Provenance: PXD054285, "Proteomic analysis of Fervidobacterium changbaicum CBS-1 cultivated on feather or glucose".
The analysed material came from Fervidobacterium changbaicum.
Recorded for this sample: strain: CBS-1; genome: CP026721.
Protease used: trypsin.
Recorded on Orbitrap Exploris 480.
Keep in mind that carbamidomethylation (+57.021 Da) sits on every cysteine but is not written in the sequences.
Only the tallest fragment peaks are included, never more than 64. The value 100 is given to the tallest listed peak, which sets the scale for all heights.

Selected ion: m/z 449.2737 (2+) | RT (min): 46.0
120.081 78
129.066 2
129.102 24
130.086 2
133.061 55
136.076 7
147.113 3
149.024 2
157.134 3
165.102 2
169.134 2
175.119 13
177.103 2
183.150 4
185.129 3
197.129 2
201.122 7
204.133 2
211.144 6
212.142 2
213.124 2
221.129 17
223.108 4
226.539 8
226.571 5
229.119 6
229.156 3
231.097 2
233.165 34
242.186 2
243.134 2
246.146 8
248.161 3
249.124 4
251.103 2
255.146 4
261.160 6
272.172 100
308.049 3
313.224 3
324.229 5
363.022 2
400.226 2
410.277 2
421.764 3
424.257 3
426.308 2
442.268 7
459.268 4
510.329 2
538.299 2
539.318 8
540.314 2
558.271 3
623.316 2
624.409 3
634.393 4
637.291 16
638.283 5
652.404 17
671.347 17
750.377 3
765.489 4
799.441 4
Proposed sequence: KAIEPLLN, 98%
Formula: C41H72N10O12 | Monoisotopic mass: 896.5331 Da | Error: -0.3 ppm | Explained intensity: 23% | Cleavages seen: 5 of 7 | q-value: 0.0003 | From protein: Chaperonin GroEL (groL, A0ABX5QTC8) | Location: 422-429 | Species: Fervidobacterium changbaicum | Observed mass: 896.533 Da | Specificity: one end was not made by the enzyme | Order not fixed by the main ion series: K1-I3
Peak labels: 133.061 [y1] | 213.124 [b4-NH3 2+] | 229.119 [y2-NH3] | 246.146 [y2] | 261.160 [b5-H2O 2+] | 313.224 [b3] | 324.229 [int PLL] | 424.257 [b4-H2O] | 442.268 [b4] | 539.318 [b5] | 624.409 [a6] | 634.393 [b6-H2O] | 652.404 [b6] | 765.489 [b7]